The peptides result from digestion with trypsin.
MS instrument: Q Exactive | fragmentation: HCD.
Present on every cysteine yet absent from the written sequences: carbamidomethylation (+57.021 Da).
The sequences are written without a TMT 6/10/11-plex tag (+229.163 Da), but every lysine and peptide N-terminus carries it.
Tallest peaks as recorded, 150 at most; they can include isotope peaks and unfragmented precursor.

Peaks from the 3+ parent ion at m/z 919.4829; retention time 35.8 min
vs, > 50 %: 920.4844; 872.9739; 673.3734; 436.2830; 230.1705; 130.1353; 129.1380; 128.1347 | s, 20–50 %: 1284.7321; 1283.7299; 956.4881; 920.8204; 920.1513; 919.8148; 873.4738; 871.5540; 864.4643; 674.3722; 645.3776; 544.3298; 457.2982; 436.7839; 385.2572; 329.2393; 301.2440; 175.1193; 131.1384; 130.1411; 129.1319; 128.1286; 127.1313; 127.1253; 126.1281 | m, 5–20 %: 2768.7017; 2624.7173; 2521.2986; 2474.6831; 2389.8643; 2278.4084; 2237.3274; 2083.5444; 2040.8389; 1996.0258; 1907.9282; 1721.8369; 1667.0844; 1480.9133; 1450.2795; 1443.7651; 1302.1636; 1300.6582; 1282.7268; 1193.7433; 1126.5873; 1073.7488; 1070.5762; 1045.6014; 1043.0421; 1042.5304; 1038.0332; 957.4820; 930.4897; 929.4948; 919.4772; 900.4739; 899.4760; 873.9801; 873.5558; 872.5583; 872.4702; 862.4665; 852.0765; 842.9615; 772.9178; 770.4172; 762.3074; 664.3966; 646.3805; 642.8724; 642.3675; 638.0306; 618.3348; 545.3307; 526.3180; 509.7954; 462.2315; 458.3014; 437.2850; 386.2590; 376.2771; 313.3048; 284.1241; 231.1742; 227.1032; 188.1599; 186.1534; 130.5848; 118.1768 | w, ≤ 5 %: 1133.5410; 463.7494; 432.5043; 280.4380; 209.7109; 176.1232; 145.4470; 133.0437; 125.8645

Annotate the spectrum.
tag reporter 126.1281; tag reporter 127.1253; tag reporter 127.1313; tag reporter 128.1286; tag reporter 128.1347; tag reporter 129.1319; tag reporter 129.1380; tag reporter 130.1353; tag reporter 130.1411; tag reporter 131.1384; immonium C(cam) 133.0437; y1 175.1193; y1 iso1 176.1232; internal EP 227.1032; intact tag 230.1705; intact tag iso1 231.1742; internal PEG 284.1241; a1 301.2440; b1 329.2393; y3 385.2572; y3 iso1 386.2590; y5^2 436.2830; y5^2 iso1 436.7839; y5^2 iso2 437.2850; b2 457.2982; b2 iso1 458.3014; b3-18 526.3180; b3 544.3298; b3 iso1 545.3307; a4 645.3776; a4 iso1 646.3805; b4 673.3734; b4 iso1 674.3722; b5 770.4172; y5 871.5540; y5 iso1 872.5583; y5 iso2 873.5558; b6 899.4760; b6 iso1 900.4739; parent^3 919.4772; parent^3 iso1 919.8148; parent^3 iso2 920.1513; parent^3 iso3 920.4844; y16^2 929.4948; b7 956.4881; y18^2 1042.5304; b9 1126.5873; y10 1282.7268

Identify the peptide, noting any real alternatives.
VQSEPEGLGSTCPAAGDKEPLR
Confidence in the match: high

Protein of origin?
Paxillin (Pxn, A0A1D5RMM8), residues 474 to 495.

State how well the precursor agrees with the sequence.
theoretical_mz=919.4812; error=+1.9 ppm.